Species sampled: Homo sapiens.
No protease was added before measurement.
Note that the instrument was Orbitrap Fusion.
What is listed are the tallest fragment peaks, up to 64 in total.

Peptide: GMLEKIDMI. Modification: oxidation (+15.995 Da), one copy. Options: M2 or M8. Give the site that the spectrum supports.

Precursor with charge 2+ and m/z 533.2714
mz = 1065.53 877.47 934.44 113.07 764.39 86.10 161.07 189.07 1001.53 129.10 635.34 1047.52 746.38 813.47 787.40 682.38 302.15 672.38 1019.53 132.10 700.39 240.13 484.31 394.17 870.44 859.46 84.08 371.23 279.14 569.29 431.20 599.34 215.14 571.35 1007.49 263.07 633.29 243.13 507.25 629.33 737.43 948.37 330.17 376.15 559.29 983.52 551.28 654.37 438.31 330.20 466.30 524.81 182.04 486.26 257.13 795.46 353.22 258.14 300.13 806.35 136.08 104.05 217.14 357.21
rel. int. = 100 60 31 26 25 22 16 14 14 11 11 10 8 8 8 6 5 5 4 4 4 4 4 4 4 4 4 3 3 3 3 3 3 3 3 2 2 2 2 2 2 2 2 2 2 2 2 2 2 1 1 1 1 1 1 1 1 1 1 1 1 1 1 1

The modification lies on M8, hence GMLEKIDM[+15.9949]I. For b2+ at 189.07, y6+ at 764.39 and y7+ at 877.47, M8 gives a match and placement on M2 gives none.

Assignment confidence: 99%
Peak annotations: [(1065.53, "p+"), (877.47, "y7+"), (934.44, "b8+"), (764.39, "y6+"), (86.10, "Imm-L/I"), (161.07, "a2+"), (189.07, "b2+"), (635.34, "y5+"), (746.38, "y6-H2O+"), (813.47, "y7-CH4SO+"), (787.40, "b7+"), (302.15, "b3+"), (672.38, "b6+"), (132.10, "y1+"), (700.39, "y6-CH4SO+"), (240.13, "int. EK-H2O"), (484.31, "int. LEKI"), (394.17, "y3+"), (870.44, "b8-CH4SO+"), (859.46, "y7-H2O+"), (84.08, "Imm-K-NH3"), (371.23, "int. LEK"), (279.14, "y2+"), (431.20, "b4+"), (215.14, "y2-CH4SO+"), (571.35, "y5-CH4SO+"), (263.07, "int. DM[+15.9949]"), (243.13, "int. LE"), (507.25, "y4+"), (330.17, "y3-CH4SO+"), (376.15, "y3-H2O+"), (559.29, "b5+"), (654.37, "b6-H2O+"), (486.26, "int. EKID"), (353.22, "int. LEK-H2O"), (258.14, "int. EK"), (104.05, "Imm-M"), (357.21, "int. KID")]